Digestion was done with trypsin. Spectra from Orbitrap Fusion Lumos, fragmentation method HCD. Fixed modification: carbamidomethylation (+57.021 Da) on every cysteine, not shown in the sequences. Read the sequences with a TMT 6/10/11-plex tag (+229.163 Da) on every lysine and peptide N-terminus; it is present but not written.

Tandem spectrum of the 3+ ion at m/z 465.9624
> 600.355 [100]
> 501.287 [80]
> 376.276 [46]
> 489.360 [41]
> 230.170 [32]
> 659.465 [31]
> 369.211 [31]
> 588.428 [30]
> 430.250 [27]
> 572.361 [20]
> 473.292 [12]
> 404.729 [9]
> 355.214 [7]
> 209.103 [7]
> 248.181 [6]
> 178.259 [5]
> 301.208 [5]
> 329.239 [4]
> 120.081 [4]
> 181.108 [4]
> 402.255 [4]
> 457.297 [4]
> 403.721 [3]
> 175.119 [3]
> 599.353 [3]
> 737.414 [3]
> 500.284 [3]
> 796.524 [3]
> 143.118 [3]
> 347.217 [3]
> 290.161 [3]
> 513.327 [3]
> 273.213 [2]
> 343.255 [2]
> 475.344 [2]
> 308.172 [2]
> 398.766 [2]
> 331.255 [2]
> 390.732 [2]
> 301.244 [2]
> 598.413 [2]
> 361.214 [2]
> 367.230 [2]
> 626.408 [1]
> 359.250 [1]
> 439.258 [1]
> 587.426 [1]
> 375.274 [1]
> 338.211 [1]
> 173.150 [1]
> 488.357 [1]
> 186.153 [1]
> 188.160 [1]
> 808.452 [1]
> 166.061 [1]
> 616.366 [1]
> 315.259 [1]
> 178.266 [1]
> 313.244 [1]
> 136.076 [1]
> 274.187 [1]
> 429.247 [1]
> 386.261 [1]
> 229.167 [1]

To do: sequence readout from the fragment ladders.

The neutral mass of the precursor (m/z 465.9624, 3+) is 1394.865 Da.

y series from the C-terminal end, starting value H2O + H+ (19.018):
y1 376.276: +357.258 = K(+229.16)
y2 489.360: +113.084 = L/I
y3 588.428: +99.068 = V
y4 659.465: +71.037 = A
y5 796.524: +137.059 = H
Subtract the last y ion from the whole peptide (MH+): 599.35 = a gap, left open

b series, read from the N-terminus, starting from a proton (1.007):
b1 301.208: +300.201 = A with the terminal +229.16
b2 430.250: +129.042 = E
b3 501.287: +71.037 = A
b4 600.355: +99.068 = V
b5 737.414: +137.059 = H
b6 808.452: +71.038 = A
Last b ion to MH+ minus water: 569.41 = a gap, left open

Peptide match AEAVHAVLK; calc. mass 1394.865 Da. Telling L from I takes more than these masses.

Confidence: 0.99
Peak assignments:
- 181.11: internal-HA-CO
- 209.10: internal-HA
- 230.17: cleaved tag
- 273.21: a1
- 301.21: b1
- 308.17: internal-AVH
- 359.25: y1-NH3
- 369.21: b5²⁺
- 376.28: y1
- 398.77: y5²⁺
- 402.26: a2
- 404.73: b6²⁺
- 430.25: b2
- 473.29: a3
- 489.36: y2
- 501.29: b3
- 572.36: a4
- 588.43: y3
- 600.36: b4
- 659.47: y4
- 737.41: b5
- 796.52: y5
- 808.45: b6